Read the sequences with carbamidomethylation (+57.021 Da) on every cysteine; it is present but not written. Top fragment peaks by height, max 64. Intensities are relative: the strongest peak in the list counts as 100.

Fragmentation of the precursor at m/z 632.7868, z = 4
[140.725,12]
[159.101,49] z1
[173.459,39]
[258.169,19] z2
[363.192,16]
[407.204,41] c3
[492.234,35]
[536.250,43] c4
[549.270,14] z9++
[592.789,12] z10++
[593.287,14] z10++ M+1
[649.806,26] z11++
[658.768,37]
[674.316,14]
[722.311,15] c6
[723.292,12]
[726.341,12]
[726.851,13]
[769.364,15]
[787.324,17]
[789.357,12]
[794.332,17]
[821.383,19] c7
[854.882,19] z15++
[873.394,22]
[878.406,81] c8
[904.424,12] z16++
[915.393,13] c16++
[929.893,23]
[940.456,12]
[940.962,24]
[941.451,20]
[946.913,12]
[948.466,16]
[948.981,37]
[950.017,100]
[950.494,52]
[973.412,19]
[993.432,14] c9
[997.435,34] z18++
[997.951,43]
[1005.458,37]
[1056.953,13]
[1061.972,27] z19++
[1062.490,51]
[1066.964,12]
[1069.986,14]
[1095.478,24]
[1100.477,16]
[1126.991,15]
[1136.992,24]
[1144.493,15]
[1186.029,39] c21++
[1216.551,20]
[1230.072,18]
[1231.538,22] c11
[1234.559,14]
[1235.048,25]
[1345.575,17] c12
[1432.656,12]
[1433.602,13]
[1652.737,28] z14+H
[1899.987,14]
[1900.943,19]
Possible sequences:
#1 FNQEEGVGDTHNSYAYDGNRVR, secure, 99%
Mods: none
Calculated mass: 2527.1112 Da
Intensity explained: 36%
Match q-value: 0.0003
Source protein: E3 ubiquitin-protein ligase RNF123 (Rnf123, Q5XPI3)
Protein positions: 158-179
Taxon: Mus musculus
Observed mass: 2527.118 Da

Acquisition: The sample derives from Mus musculus. Recorded for this sample: run type: fraction series; strain: C57BL/6; material: cerebellum; extract: synaptosome fraction; treatment: DSSO cross-linking; fraction: SCX fraction 19. enzyme=trypsin. Fragmentation by ETD; spectra measured on LTQ Orbitrap Elite.